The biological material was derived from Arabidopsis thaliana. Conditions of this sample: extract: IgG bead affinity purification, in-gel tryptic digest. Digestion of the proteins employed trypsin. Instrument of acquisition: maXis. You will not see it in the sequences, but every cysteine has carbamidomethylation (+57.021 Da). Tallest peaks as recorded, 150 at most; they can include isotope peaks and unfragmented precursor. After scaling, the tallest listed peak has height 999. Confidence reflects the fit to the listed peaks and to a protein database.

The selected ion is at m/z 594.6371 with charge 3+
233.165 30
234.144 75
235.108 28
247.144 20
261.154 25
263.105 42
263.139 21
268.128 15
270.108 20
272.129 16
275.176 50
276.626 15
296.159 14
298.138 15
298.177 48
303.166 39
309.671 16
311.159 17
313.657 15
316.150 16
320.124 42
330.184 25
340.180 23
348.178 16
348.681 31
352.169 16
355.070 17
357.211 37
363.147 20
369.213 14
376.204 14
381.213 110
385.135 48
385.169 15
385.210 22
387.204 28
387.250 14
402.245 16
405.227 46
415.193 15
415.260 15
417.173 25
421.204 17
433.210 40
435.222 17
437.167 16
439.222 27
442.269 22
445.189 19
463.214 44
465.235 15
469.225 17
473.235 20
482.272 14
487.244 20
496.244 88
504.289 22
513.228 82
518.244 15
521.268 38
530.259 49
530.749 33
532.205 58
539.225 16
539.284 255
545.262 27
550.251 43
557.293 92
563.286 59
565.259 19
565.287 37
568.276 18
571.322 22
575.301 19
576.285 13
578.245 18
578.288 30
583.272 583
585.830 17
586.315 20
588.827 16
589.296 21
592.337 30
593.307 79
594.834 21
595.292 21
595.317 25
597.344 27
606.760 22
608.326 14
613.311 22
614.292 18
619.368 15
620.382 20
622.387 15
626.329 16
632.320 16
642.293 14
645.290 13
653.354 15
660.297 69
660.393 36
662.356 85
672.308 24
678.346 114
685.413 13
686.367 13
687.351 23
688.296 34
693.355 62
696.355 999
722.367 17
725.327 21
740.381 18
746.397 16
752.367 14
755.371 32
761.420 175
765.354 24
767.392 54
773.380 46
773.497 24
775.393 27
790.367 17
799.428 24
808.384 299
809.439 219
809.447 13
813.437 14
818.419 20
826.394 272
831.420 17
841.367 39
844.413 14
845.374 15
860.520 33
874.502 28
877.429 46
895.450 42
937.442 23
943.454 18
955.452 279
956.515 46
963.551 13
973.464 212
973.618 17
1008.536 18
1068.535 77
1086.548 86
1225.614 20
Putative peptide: EALKDPGDFLLSDFSK (secure)
Mods: none | Chemical formula: C81H124N18O27 | Error: +0.6 ppm | Matched intensity: 59% | Stretches of unproven order: E1-K4, P6-D8, S15-K16
Explained peaks: y2 at 234.144, y3 at 381.213, y4 at 496.244, y5 at 583.272, y6 at 696.355, y6(2+) at 348.681, y7 at 809.439, y7(2+) at 405.227, y8 at 956.515, y11 at 1225.614, y11(2+) at 613.311, b4 at 442.269, b5 at 557.293, b8 at 826.394, b9 at 973.464, b9(2+) at 487.244, b10 at 1086.548, y5-H2O at 565.259, y6-H2O at 678.346, y15-NH3(2+) at 818.419, b3-H2O at 296.159, b5-H2O at 539.284, b7-H2O at 693.355, b8-H2O at 808.384, b9-H2O at 955.452, b10-H2O at 1068.535, int. FS at 235.108, int. DF at 263.105, int. DPG at 270.108, int. LSD-H2O at 298.138, int. LSD at 316.150, int. GDF at 320.124, int. DPGD at 385.135, int. GDFL at 433.210, int. SDFS at 437.167, int. PGDFL at 530.259